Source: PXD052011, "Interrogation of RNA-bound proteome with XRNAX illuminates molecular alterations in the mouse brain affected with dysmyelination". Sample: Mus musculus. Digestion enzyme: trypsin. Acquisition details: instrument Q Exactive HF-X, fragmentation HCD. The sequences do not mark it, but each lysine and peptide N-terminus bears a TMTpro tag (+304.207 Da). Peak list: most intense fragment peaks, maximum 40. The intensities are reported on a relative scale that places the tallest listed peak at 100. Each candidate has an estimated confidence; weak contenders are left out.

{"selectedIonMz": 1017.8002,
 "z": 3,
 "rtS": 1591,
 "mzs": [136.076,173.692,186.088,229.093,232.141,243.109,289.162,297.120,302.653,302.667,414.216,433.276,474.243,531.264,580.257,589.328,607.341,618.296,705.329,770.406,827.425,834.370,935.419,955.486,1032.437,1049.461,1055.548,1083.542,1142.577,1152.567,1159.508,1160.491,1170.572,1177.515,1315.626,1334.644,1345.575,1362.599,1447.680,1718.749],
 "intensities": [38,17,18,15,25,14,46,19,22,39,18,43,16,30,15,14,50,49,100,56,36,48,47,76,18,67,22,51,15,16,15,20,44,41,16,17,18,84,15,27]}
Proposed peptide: QSSYGQQSYNNQGQQNTESSGGQGGR, very strong, 99%
Theoretical neutral mass: 3050.3635 Da
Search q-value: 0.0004
Measured neutral mass: 3050.379 Da
Residues the ladder does not order: N11-Q12, G13-Q14, G22-Q23, G25-R26
Peak assignments:
immonium Y: 136.08
internal GQ: 186.09
internal NN: 229.09
y2: 232.14
internal NQ: 243.11
y3: 289.16
b1: 433.28
y5: 474.24
y6: 531.26
y12-H2O++: 580.26
b3-H2O: 589.33
b3: 607.34
y7: 618.30
y8: 705.33
b4: 770.41
b5: 827.43
y9: 834.37
y10: 935.42
b6: 955.49
y11-NH3: 1032.44
y11: 1049.46
a7: 1055.55
b7: 1083.54
a8: 1142.58
b8-H2O: 1152.57
y12-H2O: 1159.51
y12-NH3: 1160.49
b8: 1170.57
y12: 1177.52
b9-H2O: 1315.63
y14-NH3: 1345.58
y14: 1362.60
b10: 1447.68
y17: 1718.75